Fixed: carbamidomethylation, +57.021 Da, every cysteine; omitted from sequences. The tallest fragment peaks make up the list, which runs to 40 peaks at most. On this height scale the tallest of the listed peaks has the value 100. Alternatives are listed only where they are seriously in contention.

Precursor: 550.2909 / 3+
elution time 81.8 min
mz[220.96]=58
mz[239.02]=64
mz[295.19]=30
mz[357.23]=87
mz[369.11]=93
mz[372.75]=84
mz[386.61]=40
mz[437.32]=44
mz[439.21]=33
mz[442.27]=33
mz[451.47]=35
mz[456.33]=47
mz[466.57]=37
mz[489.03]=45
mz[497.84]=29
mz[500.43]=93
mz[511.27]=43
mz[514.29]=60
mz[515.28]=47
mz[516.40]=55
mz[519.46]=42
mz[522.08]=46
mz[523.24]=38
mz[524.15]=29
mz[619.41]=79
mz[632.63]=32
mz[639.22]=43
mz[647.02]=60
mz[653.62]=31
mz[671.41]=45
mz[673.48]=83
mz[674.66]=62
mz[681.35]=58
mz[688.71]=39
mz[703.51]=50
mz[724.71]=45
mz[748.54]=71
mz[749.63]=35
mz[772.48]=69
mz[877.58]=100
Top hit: TSHSFLVEEYVLPK
How sure: 99%
Mods: none
Molecular formula: C77H117N17O23
Share of listed intensity explained: 38%
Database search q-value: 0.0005
Neutral mass: 1647.851 Da
Residues whose order the peaks leave open: T1-L6, P13-K14
Assigned peaks:
357.23: y3
456.33: y4
619.41: y5
748.54: y6
877.58: y7
439.21: y7 2+
489.03: y8 2+
673.48: b6
772.48: b7
451.47: b8 2+
647.02: b11 2+
703.51: b12 2+
749.63: y6 isotope

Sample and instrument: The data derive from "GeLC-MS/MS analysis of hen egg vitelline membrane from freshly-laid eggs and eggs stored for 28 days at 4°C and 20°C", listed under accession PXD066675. The sample was obtained from Gallus gallus. Conditions of this sample: strain: Lohmann Tradition laying hens; material: egg vitelline membrane; time: 0 days (freshly laid); treatment: none (freshly laid). Digested with trypsin. Instrument of acquisition: LTQ Orbitrap Velos. MS2 resolution: low (0.5 m/z tolerance).